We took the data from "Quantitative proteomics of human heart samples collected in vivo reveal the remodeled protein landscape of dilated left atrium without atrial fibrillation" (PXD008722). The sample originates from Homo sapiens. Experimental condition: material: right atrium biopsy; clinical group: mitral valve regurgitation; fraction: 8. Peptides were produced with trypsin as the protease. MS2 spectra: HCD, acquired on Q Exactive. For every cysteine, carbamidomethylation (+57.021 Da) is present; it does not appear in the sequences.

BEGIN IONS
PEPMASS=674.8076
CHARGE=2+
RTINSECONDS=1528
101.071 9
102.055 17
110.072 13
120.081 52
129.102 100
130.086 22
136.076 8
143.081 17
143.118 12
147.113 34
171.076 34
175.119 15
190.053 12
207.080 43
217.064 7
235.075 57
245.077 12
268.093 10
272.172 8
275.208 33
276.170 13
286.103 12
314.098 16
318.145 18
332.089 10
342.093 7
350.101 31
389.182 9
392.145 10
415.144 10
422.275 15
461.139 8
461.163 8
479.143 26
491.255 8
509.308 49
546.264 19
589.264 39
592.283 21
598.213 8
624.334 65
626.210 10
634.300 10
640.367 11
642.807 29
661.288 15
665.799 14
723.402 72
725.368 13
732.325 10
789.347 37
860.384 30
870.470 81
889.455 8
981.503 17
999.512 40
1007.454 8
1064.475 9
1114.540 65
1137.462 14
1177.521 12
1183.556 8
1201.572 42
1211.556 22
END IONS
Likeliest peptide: M(ox)SDEFVDSFKK (confidence 99%)
Modified residues: oxidation on M1
Molecular formula: C59H89N13O21S
Theoretical neutral mass: 1347.6017 Da
Backbone bonds with an ion: 10 of 10
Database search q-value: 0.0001
Protein: Bcl2-associated agonist of cell death (BAD, Q92934)
Species: Homo sapiens
Labelled peaks:
- 147.113: y1+
- 275.208: y2+
- 422.275: y3+
- 509.308: y4+
- 624.334: y5+
- 723.402: y6+
- 870.470: y7+
- 999.512: y8+
- 1114.540: y9+
- 1201.572: y10+
- 235.075: b2+
- 350.101: b3+
- 479.143: b4+
- 626.210: b5+
- 129.102: y1-H2O+
- 130.086: y1-NH3+
- 981.503: y8-H2O+
- 491.255: y8-H2O++
- 1183.556: y10-H2O+
- 592.283: y10-H2O++
- 171.076: b2-CH4SO+
- 217.064: b2-H2O+
- 286.103: b3-CH4SO+
- 332.089: b3-H2O+
- 415.144: b4-CH4SO+
- 207.080: a2+
- 598.213: a5+
- 642.807: parent-CH4SO++
- 665.799: parent-H2O++
- 245.077: int(DE)
- 276.170: int(FK)
- 392.145: int(DEF)
- 102.055: E immonium
- 120.081: F immonium